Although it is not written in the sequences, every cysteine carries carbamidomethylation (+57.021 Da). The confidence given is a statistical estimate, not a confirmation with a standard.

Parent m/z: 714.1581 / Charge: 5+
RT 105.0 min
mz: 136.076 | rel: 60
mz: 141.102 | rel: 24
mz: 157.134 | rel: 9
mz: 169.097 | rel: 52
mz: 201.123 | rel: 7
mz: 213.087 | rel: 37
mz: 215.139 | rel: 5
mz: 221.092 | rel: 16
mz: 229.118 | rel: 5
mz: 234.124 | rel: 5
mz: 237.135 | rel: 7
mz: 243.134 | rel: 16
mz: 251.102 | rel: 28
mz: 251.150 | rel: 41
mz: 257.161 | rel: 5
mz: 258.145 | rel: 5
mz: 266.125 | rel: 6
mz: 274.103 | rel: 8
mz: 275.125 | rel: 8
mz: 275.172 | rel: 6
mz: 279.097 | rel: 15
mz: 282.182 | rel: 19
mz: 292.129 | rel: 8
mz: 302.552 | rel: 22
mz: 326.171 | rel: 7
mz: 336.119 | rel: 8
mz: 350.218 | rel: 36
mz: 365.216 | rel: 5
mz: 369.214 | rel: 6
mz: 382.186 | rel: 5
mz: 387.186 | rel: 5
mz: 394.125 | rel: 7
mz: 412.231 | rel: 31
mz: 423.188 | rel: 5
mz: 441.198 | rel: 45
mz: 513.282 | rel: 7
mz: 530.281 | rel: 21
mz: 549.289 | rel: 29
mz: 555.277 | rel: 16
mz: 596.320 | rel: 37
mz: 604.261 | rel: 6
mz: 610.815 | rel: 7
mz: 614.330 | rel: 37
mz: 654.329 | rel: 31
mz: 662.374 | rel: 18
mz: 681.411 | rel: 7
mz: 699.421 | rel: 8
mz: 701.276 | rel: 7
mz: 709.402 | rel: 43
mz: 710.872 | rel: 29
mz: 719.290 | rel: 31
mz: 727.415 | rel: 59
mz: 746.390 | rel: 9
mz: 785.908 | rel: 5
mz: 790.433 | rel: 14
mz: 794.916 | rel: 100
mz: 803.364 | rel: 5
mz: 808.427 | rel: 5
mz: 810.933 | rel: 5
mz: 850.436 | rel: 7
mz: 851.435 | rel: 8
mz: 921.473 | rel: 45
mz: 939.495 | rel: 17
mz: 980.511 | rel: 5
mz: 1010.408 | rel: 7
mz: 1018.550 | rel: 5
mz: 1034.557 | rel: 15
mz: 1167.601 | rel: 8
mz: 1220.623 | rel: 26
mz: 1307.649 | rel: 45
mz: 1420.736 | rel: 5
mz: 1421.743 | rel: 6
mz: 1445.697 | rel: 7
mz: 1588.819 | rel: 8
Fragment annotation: {"136.076": "Imm-Y", "141.102": "internal-PA-CO", "169.097": "internal-PA", "201.123": "internal-IS", "213.087": "internal-PD", "215.139": "internal-TL", "221.092": "internal-YG", "229.118": "internal-DL", "237.135": "internal-HV", "243.134": "internal-LE", "251.102": "internal-DY-CO", "251.150": "b2", "257.161": "y2-H2O", "258.145": "y2-NH3", "266.125": "internal-HQ", "274.103": "internal-SGE", "275.125": "internal-HH", "275.172": "y2", "279.097": "internal-DY", "282.182": "internal-PAI", "292.129": "internal-YGA", "326.171": "internal-LPD", "336.119": "internal-DYG", "350.218": "b3", "369.214": "internal-PAIS", "387.186": "internal-ISGE", "394.125": "internal-DYD", "412.231": "y3", "441.198": "internal-PDLD", "513.282": "b4", "530.281": "y14^3", "549.289": "y4", "555.277": "internal-PAISGE", "596.320": "b5-H2O", "604.261": "internal-PDLDY", "610.815": "y10^2", "614.330": "b5", "654.329": "y11^2", "662.374": "y5", "699.421": "a6", "709.402": "b6-H2O", "710.872": "y12^2", "719.290": "internal-PDLDYD", "727.415": "b6", "746.390": "y13^2", "785.908": "y14-H2O^2", "790.433": "y6", "794.916": "y14^2", "850.436": "y15-H2O^2", "921.473": "y7", "939.495": "b8", "1034.557": "y8", "1167.601": "b10", "1220.623": "y10", "1307.649": "y11", "1420.736": "y12", "1421.743": "y12 isotope", "1445.697": "b12", "1588.819": "y14"}
Shortlist: {"LHVYTLPDLDYDYGALEPAISGEIMQLHHQK": 0.99}
Mods: none | Calculated mass: 3565.7552 Da | Explained intensity: 92% | Bond coverage: 20 of 30 | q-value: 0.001 | Precursor neutral mass: 3565.754 Da | Termini: one end was not made by the enzyme | Residues the ladder does not order: L1-H2, P7-D8, L9-D10, Y11-D12, Y13-E17, G22-E23, Q30-K31

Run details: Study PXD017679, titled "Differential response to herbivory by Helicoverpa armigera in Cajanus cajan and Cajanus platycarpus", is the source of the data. Taxonomy: Cajanus cajan. Leaf proteomes of pod borer susceptible Cajanus cajan and resistant wild relative Cajanus platycarpus are compared after Helicoverpa armigera herbivory. The design likely includes control and herbivore-fed leaves at time points such as 96 h. Conditions of this sample: material: leaf. Proteins were subjected to digestion with trypsin. Instrument for these spectra: Q Exactive HF.